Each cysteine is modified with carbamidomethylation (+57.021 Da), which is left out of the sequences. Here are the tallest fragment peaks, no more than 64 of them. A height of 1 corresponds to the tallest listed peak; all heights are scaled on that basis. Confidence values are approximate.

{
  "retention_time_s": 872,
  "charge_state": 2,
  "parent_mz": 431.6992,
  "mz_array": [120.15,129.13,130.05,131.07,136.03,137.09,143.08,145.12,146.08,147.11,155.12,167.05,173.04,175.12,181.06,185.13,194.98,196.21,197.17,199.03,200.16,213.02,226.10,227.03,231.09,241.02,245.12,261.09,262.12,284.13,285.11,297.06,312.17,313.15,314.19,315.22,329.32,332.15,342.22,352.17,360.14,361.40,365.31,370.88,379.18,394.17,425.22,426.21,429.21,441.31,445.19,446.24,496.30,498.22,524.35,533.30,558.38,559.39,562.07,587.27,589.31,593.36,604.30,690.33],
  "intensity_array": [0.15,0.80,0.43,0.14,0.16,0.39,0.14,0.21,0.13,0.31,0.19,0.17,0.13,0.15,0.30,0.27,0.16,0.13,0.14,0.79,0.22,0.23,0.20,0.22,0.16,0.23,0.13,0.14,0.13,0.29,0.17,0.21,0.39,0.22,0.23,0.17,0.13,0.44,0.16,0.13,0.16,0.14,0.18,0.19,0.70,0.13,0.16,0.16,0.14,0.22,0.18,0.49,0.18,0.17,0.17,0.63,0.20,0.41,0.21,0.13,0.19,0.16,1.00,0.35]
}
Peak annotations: 185.13 (y1+), 332.15 (y2+), 446.24 (y3+), 533.30 (y4+), 604.30 (y5+), 314.19 (y2-H2O+), 429.21 (y3-NH3+), 587.27 (y5-NH3+), 241.02 (b2-H2O+), 312.17 (b3-H2O+), 231.09 (a2+), 120.15 (immonium F)
Ranking:
  EEASNFR(+10.01) 99%
Modifications: a heavy SILAC label on R7; Formula: C29[13C]6H53N7[15N]4O14; Mass error: -2.0 ppm; Cleavages seen: 5 of 6; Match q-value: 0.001; Protein: Proteasome subunit alpha type-3 (PSMA3, P25788); Order not fixed by the main ion series: none

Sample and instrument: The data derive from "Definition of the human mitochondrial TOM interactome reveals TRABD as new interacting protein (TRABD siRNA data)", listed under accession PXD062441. The sample originates from Homo sapiens. Recorded for this sample: strain: HEK293 Flp-In T-REx; material: whole cell lysate; medium: SILAC DMEM high glucose with 10% dialyzed FBS; time: 72 h after siRNA transfection; silac mix: TRABD siRNA versus non-targeting siRNA. The digestion used trypsin. The instrument in this experiment was Orbitrap Ascend; ions were fragmented by HCD. Fragment tolerance: 0.5 m/z.